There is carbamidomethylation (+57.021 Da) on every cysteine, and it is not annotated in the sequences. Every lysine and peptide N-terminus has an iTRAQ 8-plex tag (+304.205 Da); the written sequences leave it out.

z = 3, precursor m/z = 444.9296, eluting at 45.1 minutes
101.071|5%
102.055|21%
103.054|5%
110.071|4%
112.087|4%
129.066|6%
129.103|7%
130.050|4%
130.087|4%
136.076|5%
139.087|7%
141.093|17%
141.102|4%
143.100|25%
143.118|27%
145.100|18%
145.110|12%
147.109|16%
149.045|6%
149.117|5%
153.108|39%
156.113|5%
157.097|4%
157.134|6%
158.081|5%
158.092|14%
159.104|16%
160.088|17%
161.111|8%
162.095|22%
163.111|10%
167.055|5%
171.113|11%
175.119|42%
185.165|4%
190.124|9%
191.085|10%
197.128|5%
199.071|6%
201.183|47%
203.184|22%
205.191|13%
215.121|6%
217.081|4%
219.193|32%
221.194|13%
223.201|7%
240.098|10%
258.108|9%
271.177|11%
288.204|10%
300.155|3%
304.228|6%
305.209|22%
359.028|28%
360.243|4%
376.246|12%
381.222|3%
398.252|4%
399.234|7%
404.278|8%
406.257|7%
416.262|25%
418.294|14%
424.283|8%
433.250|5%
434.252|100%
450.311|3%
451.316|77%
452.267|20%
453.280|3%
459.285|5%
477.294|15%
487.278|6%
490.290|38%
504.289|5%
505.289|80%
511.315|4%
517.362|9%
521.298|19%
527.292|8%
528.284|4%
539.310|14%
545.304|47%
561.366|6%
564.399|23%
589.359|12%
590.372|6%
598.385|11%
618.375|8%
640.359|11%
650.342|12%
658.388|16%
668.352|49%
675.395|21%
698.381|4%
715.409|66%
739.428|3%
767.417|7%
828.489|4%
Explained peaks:
- 175.119: y1
- 288.204: y2
- 416.262: y3
- 545.304: y4
- 658.388: y5
- 715.409: y6
- 828.489: y7
- 434.252: b1
- 505.289: b2
- 618.375: b3
- 675.395: b4
- 158.092: y1-NH3
- 271.177: y2-NH3
- 398.252: y3-H2O
- 399.234: y3-NH3
- 527.292: y4-H2O
- 528.284: y4-NH3
- 698.381: y6-NH3
- 487.278: b2-H2O
- 406.257: a1
- 477.294: a2
- 590.372: a3
- 300.155: int GLE
- 101.071: imm(Q)
- 102.055: imm(E)
- 112.087: imm(R-NH3)
Peptide call: EALGLEQLR (confidence 99%)
Precursor error: -3.4 ppm | Matched intensity: 36% | Bonds covered: 8 of 8 | Residues the ladder does not order: none

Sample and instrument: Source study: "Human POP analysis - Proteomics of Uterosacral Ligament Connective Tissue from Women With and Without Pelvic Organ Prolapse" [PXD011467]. Sample origin: Homo sapiens. Sample details: material: uterosacral ligament connective tissue. Digestion enzyme: trypsin. Source instrument: Q Exactive.